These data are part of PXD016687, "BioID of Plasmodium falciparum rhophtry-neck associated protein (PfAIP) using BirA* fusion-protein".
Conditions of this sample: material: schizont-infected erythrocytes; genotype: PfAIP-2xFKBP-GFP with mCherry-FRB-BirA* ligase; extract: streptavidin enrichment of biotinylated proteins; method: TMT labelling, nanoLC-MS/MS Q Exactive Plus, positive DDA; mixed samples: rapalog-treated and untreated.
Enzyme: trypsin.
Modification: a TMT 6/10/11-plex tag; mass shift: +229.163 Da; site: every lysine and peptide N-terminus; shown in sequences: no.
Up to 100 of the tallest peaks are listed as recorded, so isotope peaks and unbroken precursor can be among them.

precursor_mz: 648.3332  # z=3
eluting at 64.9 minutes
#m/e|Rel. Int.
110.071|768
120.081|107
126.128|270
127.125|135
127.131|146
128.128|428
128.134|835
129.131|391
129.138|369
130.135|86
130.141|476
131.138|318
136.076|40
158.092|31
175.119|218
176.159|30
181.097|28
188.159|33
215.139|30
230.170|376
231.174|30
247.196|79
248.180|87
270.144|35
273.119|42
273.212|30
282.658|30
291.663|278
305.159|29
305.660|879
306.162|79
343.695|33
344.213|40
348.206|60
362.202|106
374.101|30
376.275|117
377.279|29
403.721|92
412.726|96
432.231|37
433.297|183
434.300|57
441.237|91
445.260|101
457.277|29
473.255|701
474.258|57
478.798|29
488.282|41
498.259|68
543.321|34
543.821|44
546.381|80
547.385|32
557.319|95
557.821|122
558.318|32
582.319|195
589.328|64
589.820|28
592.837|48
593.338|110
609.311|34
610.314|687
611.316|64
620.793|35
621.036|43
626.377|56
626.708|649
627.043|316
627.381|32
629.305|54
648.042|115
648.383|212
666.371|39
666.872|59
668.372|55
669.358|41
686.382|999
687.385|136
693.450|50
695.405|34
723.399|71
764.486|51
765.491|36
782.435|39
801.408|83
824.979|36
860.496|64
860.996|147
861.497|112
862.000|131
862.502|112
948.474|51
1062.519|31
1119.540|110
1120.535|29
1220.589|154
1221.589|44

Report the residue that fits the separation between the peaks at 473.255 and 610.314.
Gap of 137.059 observed, consistent with residue mass 137.059 for histidine (H).

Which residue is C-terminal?
Arginine [R].

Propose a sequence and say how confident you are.
* GGEHITGNFDPTALER	0.99

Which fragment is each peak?
110.071 is imm(H); 120.081 is imm(F); 126.128 is tag reporter; 127.125 is tag reporter; 127.131 is tag reporter; 128.128 is tag reporter; 128.134 is tag reporter; 129.131 is tag reporter; 129.138 is tag reporter; 130.135 is tag reporter; 130.141 is tag reporter; 131.138 is tag reporter; 158.092 is y1-NH3; 175.119 is y1; 215.139 is internal IT; 230.170 is cleaved tag; 231.174 is cleaved tag iso1; 270.144 is internal PTA; 273.119 is internal TGN; 305.660 is b4++; 306.162 is b4++ iso1; 343.695 is y6++; 344.213 is b2; 362.202 is b5++; 403.721 is b6-H2O++; 412.726 is b6++; 432.231 is b7-H2O++; 441.237 is b7++; 445.260 is a3; 473.255 is b3; 474.258 is b3 iso1; 488.282 is y4; 498.259 is b8++; 582.319 is a4; 589.328 is y5; 610.314 is b4; 611.316 is b4 iso1; 620.793 is b10-NH3++; 629.305 is b10++; 668.372 is y6-H2O; 669.358 is y6-NH3; 686.382 is y6; 687.385 is y6 iso1; 695.405 is a5; 723.399 is b5; 801.408 is y7; 948.474 is y8; 1062.519 is y9; 1119.540 is y10; 1120.535 is y10 iso1; 1220.589 is y11; 1221.589 is y11 iso1